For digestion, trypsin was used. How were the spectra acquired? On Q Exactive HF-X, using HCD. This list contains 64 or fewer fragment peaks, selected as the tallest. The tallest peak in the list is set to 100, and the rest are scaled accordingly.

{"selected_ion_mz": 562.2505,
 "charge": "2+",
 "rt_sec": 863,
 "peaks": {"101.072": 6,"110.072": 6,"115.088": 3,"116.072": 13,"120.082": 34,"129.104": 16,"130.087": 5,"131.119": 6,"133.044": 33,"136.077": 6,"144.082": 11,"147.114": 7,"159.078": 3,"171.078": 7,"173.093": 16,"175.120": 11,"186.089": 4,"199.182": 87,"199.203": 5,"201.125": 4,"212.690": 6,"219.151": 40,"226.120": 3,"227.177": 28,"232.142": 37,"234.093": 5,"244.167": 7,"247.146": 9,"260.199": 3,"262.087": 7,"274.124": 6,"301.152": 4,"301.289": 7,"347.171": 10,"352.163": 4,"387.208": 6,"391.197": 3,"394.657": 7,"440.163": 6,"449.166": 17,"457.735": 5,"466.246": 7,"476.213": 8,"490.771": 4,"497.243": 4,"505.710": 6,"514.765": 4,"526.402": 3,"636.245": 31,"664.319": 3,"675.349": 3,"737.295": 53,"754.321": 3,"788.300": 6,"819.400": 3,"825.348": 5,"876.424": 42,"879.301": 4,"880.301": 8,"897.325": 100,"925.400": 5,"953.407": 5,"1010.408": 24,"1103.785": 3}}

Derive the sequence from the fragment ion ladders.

Since the precursor at m/z 562.2505 has charge 2+, its neutral mass is 1122.486 Da.

y series (read from the C-terminus; start 19.018, water plus a proton):
y1 175.120: +156.102 = R
y2 232.142: +57.022 = G
y3 347.171: +115.029 = D
y4 476.213: +129.042 = E
y5 636.245: +160.032 = C(+57.02)
y6 737.295: +101.050 = T
y7 897.325: +160.030 = C(+57.02)
y8 1010.408: +113.083 = L/I
From the end of the y ladder to the whole peptide (MH+): 113.09 = L/I

In the b series, reading runs from the N-terminus and begins at a proton (1.007):
b2 227.177: +226.170 = tentatively L/I + L/I
b3 387.208: +160.031 = C(+57.02)

ILC(cam)TC(cam)EDGR is the matched peptide, and its calculated mass is 1122.480 Da. The mass differences alone cannot distinguish L from I.

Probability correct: 0.99
Labelled peaks: imm C(cam) = 133.044, y1 = 175.120, a2 = 199.182, b2 = 227.177, y2 = 232.142, int(C(cam)T-CO) = 234.093, int(C(cam)T) = 262.087, int(LC(cam)) = 274.124, y3 = 347.171, b3 = 387.208, y7-H2O(2+) = 440.163, y7(2+) = 449.166, y4 = 476.213, y8(2+) = 505.710, y5 = 636.245, y6 = 737.295, y7-NH3 = 880.301, y7 = 897.325, y8 = 1010.408